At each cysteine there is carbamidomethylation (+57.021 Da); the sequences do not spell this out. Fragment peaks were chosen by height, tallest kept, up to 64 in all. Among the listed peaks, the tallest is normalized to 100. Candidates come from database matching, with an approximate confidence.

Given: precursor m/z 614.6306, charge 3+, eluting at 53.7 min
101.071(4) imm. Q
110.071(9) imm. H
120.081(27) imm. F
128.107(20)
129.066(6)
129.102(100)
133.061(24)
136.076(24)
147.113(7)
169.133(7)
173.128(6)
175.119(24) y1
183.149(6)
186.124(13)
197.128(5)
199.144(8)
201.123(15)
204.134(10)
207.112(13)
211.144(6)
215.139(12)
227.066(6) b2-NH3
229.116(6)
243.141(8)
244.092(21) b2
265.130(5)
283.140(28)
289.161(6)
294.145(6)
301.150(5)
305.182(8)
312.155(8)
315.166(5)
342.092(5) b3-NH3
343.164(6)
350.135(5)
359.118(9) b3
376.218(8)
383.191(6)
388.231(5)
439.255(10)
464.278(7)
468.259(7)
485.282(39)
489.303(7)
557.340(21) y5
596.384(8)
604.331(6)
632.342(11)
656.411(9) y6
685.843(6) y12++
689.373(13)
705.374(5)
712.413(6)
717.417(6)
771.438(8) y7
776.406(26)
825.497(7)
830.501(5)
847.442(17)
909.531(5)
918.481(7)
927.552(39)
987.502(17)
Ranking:
1) DQDINFSNHDVPLTAR 90%
Mods: none
Mass error: -0.2 ppm
Explained intensity: 19%
Bond coverage: 7 of 15
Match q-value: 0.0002
Neutral mass: 1840.870 Da

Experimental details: Sample: Arabidopsis thaliana. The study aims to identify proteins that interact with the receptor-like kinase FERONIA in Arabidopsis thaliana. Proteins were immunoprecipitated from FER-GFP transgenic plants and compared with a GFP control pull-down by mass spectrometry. Protease for the digest: trypsin. These are HCD spectra acquired on Q Exactive HF-X.